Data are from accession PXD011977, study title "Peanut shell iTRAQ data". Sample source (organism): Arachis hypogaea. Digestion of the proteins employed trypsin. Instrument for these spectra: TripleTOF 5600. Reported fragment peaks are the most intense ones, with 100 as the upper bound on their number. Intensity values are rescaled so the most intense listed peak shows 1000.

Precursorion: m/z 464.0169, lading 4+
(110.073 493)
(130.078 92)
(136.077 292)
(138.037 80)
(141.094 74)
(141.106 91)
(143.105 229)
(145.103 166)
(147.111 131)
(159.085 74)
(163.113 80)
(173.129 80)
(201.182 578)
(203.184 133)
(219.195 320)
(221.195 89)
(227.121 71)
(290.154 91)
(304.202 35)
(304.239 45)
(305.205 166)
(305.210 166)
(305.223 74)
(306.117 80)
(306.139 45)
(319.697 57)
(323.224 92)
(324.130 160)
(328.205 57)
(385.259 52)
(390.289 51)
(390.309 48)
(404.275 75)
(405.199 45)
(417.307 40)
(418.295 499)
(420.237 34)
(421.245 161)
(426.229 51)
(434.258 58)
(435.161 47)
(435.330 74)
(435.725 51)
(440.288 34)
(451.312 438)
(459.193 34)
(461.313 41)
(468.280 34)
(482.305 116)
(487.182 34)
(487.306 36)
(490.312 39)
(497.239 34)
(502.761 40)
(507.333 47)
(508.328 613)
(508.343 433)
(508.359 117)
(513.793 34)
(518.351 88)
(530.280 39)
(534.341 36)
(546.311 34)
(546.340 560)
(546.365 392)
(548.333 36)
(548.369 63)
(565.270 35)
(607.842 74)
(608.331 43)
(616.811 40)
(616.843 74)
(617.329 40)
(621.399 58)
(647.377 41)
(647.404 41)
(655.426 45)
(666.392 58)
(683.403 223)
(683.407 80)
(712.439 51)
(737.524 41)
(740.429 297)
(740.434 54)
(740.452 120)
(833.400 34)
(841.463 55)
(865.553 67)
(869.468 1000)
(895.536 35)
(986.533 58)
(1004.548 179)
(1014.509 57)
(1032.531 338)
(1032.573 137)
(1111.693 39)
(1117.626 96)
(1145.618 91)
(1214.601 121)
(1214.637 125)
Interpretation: [iTRAQ8plex]-LQHGEYLSLGK[iTRAQ8plex] [99%]
Mods: an iTRAQ 8-plex tag on the N-terminus and an iTRAQ 8-plex tag on K11
Error: -15.3 ppm
Explained intensity: 43%
Backbone bonds with an ion: 10 of 10
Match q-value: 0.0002
Residues the ladder does not order: none
Fragment ions:
110.073,imm H
136.077,imm Y
305.210,cleaved tag
306.117,HGE-H2O internal
324.130,HGE internal
390.309,a1
418.295,b1
426.229,b5-H2O++
451.312,y1
508.343,y2
518.351,a2
546.365,b2
616.843,b8++
655.426,a3
666.392,b3-NH3
683.407,b3
712.439,a4
740.434,b4
869.468,b5
1004.548,a6
1014.509,b6-H2O
1032.531,b6
1117.626,a7
1145.618,b7
1214.637,b8-H2O